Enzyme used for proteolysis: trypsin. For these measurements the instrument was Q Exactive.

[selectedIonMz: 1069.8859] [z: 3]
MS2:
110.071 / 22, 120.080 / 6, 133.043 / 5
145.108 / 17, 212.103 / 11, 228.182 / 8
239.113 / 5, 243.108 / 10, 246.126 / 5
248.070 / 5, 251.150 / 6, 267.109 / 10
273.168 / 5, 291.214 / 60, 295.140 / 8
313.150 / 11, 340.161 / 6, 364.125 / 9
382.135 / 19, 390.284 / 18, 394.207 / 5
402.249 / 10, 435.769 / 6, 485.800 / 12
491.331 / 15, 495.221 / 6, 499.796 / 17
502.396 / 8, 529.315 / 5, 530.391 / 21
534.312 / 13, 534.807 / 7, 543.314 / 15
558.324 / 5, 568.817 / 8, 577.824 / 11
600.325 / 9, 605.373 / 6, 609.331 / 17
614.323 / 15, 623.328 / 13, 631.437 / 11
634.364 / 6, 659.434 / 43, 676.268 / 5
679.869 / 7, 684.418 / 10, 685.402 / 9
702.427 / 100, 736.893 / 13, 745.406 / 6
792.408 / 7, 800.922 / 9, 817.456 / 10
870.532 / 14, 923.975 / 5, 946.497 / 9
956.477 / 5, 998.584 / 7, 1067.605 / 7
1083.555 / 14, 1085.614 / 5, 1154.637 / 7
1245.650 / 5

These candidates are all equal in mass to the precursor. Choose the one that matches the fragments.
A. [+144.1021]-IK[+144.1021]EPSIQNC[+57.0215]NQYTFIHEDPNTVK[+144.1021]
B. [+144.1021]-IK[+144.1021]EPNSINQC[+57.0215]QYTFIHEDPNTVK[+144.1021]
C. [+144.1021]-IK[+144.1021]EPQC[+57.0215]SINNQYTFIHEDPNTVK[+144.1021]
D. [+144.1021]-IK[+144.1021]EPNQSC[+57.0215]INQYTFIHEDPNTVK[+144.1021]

The answer is D.

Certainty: near certain, 99%
Assignments: {"imm H": 110.071, "imm F": 120.080, "imm C(cam)": 133.043, "cleaved tag": 145.108, "int(PN)": 212.103, "int(HE-CO)": 239.113, "int(NQ)": 243.108, "int(SC[+57.0215])": 248.070, "int(IH)": 251.150, "int(HE)": 267.109, "y1": 291.214, "int(PNT-H2O)": 295.140, "int(PNT)": 313.150, "int(PNQ)": 340.161, "int(HED-H2O)": 364.125, "int(HED)": 382.135, "y2": 390.284, "int(K[+144.1021]E)": 402.249, "b5 2+": 435.769, "y3": 491.331, "int(IHED)": 495.221, "b6 2+": 499.796, "a2": 502.396, "b2": 530.391, "b7-H2O 2+": 534.312, "b7 2+": 543.314, "y4": 605.373, "b8-H2O 2+": 614.323, "b8 2+": 623.328, "a3": 631.437, "b3": 659.434, "b9 2+": 679.869, "y5-H2O": 684.418, "y5-NH3": 685.402, "y5": 702.427, "b10 2+": 736.893, "b11-NH3 2+": 792.408, "b11 2+": 800.922, "y6": 817.456, "b5": 870.532, "b13-H2O 2+": 923.975, "y7": 946.497, "b6": 998.584, "b7-H2O": 1067.605, "y8": 1083.555, "b7": 1085.614, "b8": 1245.650}